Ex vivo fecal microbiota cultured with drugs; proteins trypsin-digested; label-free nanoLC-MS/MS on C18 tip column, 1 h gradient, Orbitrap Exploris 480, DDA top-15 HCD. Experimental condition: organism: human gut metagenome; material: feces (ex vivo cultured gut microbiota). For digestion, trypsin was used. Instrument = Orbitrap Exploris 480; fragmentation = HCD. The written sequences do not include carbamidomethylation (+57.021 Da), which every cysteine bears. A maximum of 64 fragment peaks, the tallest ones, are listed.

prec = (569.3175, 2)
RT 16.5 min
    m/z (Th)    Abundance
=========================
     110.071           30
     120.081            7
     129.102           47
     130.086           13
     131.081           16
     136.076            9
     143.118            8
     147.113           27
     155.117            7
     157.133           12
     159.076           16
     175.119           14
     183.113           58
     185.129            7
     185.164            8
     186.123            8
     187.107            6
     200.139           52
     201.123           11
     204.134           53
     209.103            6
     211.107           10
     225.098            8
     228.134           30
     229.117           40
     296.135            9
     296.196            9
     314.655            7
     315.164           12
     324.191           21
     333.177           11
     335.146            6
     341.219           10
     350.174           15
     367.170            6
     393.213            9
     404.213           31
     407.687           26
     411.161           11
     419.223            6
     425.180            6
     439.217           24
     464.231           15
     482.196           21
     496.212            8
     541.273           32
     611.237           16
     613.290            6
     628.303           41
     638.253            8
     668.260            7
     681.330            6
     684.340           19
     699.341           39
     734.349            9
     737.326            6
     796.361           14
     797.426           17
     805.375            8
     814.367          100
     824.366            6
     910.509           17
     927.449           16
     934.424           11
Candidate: NILIAGHAGSGK
Confidence: fairly confident
Chemical formula: C49H84N16O15 | Explained intensity: 32% | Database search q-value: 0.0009 | Observed mass: 1136.620 Da
Peak labels: 110.071: imm(H) | 129.102: y1-H2O | 130.086: y1-NH3 | 147.113: y1 | 186.123: y2-H2O | 187.107: y2-NH3 | 200.139: a2 | 204.134: y2 | 211.107: b2-NH3 | 228.134: b2 | 324.191: b3-NH3 | 341.219: b3 | 419.223: y5 | 684.340: y8 | 797.426: y9 | 910.509: y10